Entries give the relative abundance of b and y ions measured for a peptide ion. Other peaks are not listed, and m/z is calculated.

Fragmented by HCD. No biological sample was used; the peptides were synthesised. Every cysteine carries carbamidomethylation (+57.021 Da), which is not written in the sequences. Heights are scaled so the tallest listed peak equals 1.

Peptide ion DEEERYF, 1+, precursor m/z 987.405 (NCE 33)
245.077 1.000 [b2]
329.150 0.272 [y2]
374.119 0.738 [b3]
485.251 0.504 [y3]
503.162 0.189 [b4]
614.293 0.649 [y4]
659.263 0.668 [b5]
743.336 0.197 [y5]
822.326 0.052 [b6]
872.378 0.224 [y6]

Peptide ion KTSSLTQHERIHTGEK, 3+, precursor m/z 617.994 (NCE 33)
147.113 0.089 [y1]
333.177 0.042 [y3]
434.225 0.155 [y4]
618.346 1.000 [b6]
668.342 0.093 [y11++]
684.367 0.041 [y6]
724.884 0.068 [y12++]
768.400 0.100 [y13++]
811.916 0.632 [y14++]
853.434 0.302 [b15++]
862.440 0.938 [y15++]
1106.570 0.038 [y9]

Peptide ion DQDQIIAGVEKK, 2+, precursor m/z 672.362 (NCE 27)
147.113 0.104 [y1]
244.093 0.571 [b2]
275.208 0.237 [y2]
359.120 0.304 [b3]
404.250 0.179 [y3]
487.178 0.431 [b4]
493.306 0.105 [y9++]
503.319 0.049 [y4]
550.819 0.263 [y10++]
560.340 0.414 [y5]
600.262 0.429 [b5]
614.848 0.366 [y11++]
631.377 0.710 [y6]
713.346 0.131 [b6]
744.461 1.000 [y7]
784.384 0.091 [b7]
841.405 0.038 [b8]
857.545 0.500 [y8]
940.473 0.088 [b9]
985.604 0.259 [y9]
1069.516 0.069 [b10]
1100.631 0.512 [y10]

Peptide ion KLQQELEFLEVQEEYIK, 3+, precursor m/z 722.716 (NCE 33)
147.113 0.679 [y1]
242.186 0.081 [b2]
260.197 0.269 [y2]
314.177 0.087 [b5++]
423.260 0.274 [y3]
552.303 0.120 [y4]
627.346 0.129 [b5]
681.345 0.545 [y5]
740.430 0.276 [b6]
809.404 0.527 [y6]
869.473 1.000 [b7]
908.472 0.722 [y7]
1016.541 0.877 [b8]
1019.523 0.223 [y16++]
1037.515 0.741 [y8]
1129.625 0.120 [b9]
1258.668 0.104 [b10]

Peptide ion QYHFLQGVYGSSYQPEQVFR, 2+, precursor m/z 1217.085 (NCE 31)
175.119 0.198 [y1]
322.187 0.211 [y2]
421.256 0.072 [y3]
429.188 1.000 [b3]
549.314 0.176 [y4]
576.257 0.467 [b4]
689.341 0.425 [b5]
775.410 0.855 [y6]
817.399 0.268 [b6]
874.421 0.153 [b7]
903.468 0.224 [y7]
929.460 0.029 [y16++]
973.489 0.224 [b8]
1066.532 0.097 [y8]
1071.524 0.101 [y18++]
1136.552 0.095 [b9]
1153.564 0.234 [y9]
1240.596 0.104 [y10]
1297.617 0.333 [y11]
1460.680 0.365 [y12]
1559.749 0.028 [y13]
1616.770 0.162 [y14]
1744.829 0.046 [y15]

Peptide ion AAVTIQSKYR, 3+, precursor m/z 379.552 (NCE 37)
143.081 0.226 [b2]
175.119 0.291 [y1]
242.150 0.079 [b3]
277.158 0.009 [y4++]
338.182 0.165 [y2]
341.188 0.037 [y5++]
343.198 0.033 [b4]
397.730 0.054 [y6++]
448.253 0.043 [y7++]
466.277 0.123 [y3]
553.309 0.672 [y4]
681.368 1.000 [y5]
794.452 0.316 [y6]
895.500 0.238 [y7]

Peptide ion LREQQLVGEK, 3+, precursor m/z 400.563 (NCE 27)
147.113 0.235 [y1]
167.092 0.003 [y3++]
200.121 0.008 [b3++]
216.626 0.059 [y4++]
264.150 0.203 [b4++]
270.192 0.085 [b2]
273.168 0.087 [y5++]
276.155 0.078 [y2]
328.180 0.160 [b5++]
333.177 0.791 [y3]
384.722 0.035 [b6++]
399.235 0.100 [b3]
432.245 1.000 [y4]
434.256 0.021 [b7++]
527.288 0.370 [b9++]
527.294 0.370 [b4]
543.799 0.051 [y9++]
545.329 0.402 [y5]
655.352 0.545 [b5]
673.388 0.027 [y6]
768.436 0.120 [b6]
867.505 0.006 [b7]